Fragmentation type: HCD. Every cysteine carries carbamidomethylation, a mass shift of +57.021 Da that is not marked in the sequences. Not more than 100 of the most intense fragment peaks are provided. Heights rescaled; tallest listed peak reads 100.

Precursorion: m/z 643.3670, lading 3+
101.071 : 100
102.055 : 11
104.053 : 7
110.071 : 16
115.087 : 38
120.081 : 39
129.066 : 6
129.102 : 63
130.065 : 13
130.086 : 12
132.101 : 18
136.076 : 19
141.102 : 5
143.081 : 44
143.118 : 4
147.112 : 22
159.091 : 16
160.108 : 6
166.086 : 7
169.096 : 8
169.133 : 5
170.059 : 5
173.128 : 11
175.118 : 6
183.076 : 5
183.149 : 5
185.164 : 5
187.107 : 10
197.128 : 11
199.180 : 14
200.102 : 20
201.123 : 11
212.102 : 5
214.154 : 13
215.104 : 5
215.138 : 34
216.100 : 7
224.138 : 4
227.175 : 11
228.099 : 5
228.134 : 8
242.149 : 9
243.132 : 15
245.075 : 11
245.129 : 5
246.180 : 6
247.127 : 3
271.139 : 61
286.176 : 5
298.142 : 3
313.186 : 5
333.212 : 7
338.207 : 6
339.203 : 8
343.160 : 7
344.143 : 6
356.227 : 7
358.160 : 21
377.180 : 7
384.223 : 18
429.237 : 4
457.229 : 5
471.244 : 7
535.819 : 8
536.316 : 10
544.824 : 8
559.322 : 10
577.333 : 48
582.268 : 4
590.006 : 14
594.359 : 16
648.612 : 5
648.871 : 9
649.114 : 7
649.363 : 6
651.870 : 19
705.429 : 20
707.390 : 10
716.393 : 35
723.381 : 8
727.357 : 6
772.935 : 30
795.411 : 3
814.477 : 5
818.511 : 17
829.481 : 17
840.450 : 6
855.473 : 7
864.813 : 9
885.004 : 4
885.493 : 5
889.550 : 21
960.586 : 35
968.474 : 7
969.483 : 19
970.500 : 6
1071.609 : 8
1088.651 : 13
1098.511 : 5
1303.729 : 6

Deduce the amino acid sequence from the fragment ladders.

With a charge of 3+, the precursor at m/z 643.3670 amounts to 1927.079 Da as a neutral molecule.

y ions in order from the C-terminus, measured from water plus a proton (19.018):
y1 147.112: +128.094 = K
y2 246.180: +99.068 = V
y3 333.212: +87.032 = S
y5 577.333: +244.121 = a gap that may be F + P, or L/I + M (this step gives no order)
y6 705.429: +128.096 = K
y7 818.511: +113.082 = L/I
y8 889.550: +71.039 = A
y9 960.586: +71.036 = A
y10 1088.651: +128.065 = Q
What remains between the final y ion and the whole peptide (MH+)? 839.44 = a stretch that the mass alone does not identify

b ladder from the N-terminus, baseline proton = 1.007:
b2 143.081: +142.074 = perhaps A + A
b3 271.139: +128.058 = Q
b4 384.223: +113.084 = L/I
b(n) 840.450: +456.227 = a stretch that the mass alone does not identify

Together the steps give (142.074 Da)QL(456.227 Da)QAALK(244.121 Da)SVK, with each open stretch written as its mass. L = Leu or Ile.

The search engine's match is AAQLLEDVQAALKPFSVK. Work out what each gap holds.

142.074 = AA (calculated 142.074)
456.227 = LEDV (calculated 456.222)
244.121 = PF (calculated 244.121)
The peptide's calculated mass is 1927.078 Da.

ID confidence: 0.99
Ions assigned: 101.071: immonium Q, 102.055: immonium E, 115.087: a2, 120.081: immonium F, 129.102: y1-H2O, 130.086: y1-NH3, 143.081: b2, 147.112: y1, 169.096: int(SV-H2O), 187.107: int(SV), 199.180: int(LL-CO), 200.102: int(AQ), 214.154: int(QL-CO), 215.104: int(DV), 215.138: int(LE-CO), 227.175: int(LL), 228.134: int(VQ), 242.149: int(QL), 243.132: int(LE), 245.075: int(ED), 245.129: int(PF), 246.180: y2, 271.139: b3, 313.186: int(AQL), 333.212: y3, 343.160: int(DVQ), 344.143: int(EDV), 356.227: a4, 358.160: int(LED), 384.223: b4, 457.229: int(LEDV), 471.244: int(LLED), 535.819: y10-H2O(2+), 536.316: y10-NH3(2+), 544.824: y10(2+), 559.322: y5-H2O, 577.333: y5, 594.359: y11(2+), 651.870: y12(2+), 705.429: y6, 707.390: y13-H2O(2+), 716.393: y13(2+), 772.935: y14(2+), 818.511: y7, 829.481: y15(2+), 840.450: b8, 889.550: y8, 960.586: y9, 1071.609: y10-NH3, 1088.651: y10